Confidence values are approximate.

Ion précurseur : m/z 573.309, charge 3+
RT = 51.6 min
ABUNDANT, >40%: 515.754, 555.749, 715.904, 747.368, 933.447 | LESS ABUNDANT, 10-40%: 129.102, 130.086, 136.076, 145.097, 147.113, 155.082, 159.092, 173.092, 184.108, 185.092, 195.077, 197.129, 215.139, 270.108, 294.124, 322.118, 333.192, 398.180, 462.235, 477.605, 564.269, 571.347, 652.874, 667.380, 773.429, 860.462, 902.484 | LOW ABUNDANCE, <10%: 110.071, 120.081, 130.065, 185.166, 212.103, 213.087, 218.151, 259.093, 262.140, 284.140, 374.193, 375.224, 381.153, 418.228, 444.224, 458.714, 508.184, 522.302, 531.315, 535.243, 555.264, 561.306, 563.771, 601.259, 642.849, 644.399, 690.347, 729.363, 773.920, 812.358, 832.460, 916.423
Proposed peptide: ATDPPSLQSHIPVLDK
ID confidence: good
Alternative assignments: none in contention
Chemical formula: C76H124N20O25 | Share of listed intensity explained: 29% | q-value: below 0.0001 | Protein's organism: Mus musculus
Interpreted peaks: 110.071 is imm H; 129.102 is y1-H2O+; 130.086 is y1-NH3+; 145.097 is a2+; 147.113 is y1+; 155.082 is b2-H2O+; 173.092 is b2+; 262.140 is y2+; 270.108 is b3-H2O+; 375.224 is y3+; 477.605 is y13+++; 571.347 is y5+; 667.380 is y12++; 715.904 is y13++
Apparently also in the isolation window: NPWGEVEWK, 2+, precursor 572.78. Ions: 212.103 is b2+; 333.192 is y2+; 398.180 is b3+; 462.235 is y3+; 561.306 is y4+; 690.347 is y5+; 747.368 is y6+; 812.358 is b7+; 933.447 is y7+

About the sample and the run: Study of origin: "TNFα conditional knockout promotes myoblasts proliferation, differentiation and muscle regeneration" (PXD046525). The sample was obtained from Mus musculus. Recorded for this sample: material: primary myoblasts; genotype: floxed control (Tnf flox); time: 2 days differentiation; extract: nuclear protein fraction. Enzyme used for proteolysis: trypsin. The spectra come from Orbitrap Exploris 480, and fragmentation was by HCD.